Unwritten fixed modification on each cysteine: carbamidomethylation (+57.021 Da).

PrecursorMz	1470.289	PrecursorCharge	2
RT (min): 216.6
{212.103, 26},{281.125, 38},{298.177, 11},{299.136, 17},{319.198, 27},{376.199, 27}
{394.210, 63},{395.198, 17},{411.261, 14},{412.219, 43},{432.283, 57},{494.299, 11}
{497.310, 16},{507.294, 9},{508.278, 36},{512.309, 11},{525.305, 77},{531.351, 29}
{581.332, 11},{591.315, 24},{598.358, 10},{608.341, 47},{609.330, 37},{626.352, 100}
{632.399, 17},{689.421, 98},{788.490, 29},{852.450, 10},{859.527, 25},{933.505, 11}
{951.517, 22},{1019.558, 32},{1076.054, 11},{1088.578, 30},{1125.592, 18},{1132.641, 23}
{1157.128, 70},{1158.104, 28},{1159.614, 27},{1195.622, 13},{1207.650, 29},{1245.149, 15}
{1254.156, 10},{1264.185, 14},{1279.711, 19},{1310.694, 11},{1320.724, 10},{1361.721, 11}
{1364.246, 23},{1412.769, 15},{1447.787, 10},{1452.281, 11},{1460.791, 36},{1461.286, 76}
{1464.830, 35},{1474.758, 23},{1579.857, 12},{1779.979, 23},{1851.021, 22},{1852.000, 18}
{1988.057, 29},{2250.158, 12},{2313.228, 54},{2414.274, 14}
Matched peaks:
* 319.198 = y3
* 432.283 = y4
* 531.351 = y5
* 632.399 = y6
* 1852.000 = y17
* 212.103 = b2
* 299.136 = b3
* 412.219 = b4
* 525.305 = b5
* 626.352 = b6
* 852.450 = b8
* 951.517 = b9
* 1088.578 = b10
* 1159.614 = b11
* 1474.758 = b14
* 1361.721 = b25²⁺
* 281.125 = b3-H2O
* 394.210 = b4-H2O
* 395.198 = b4-NH3
* 507.294 = b5-H2O
* 508.278 = b5-NH3
* 608.341 = b6-H2O
* 609.330 = b6-NH3
* 933.505 = b9-H2O
* 497.310 = a5
* 598.358 = a6
* 1461.286 = precursor-H2O²⁺
* 298.177 = PSL internal
* 411.261 = PSLL internal
* 512.309 = PSLLT internal
Possible identities:
* NPSLLTPEVHASLDKFLCAVDTVLTAK 0.99
Mods: only the fixed ones | Molecular formula: C131H215N33O41S | Monoisotopic mass: 2938.5474 Da | From protein: Putative hemoglobin alpha (B5G3P8) | Protein positions: 114-140 | Stretches of unproven order: N1-P2, P7-E8, S12-D14, K15-D21, A26-K27

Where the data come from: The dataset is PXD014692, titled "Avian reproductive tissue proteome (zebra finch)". Derived from Taeniopygia guttata. Recorded for this sample: run type: fraction series; extract: RIPA buffer protein extract, SDS-PAGE in-gel tryptic digest. The protease used was trypsin. The mass spectrometer used was Q Exactive, with HCD as the fragmentation method.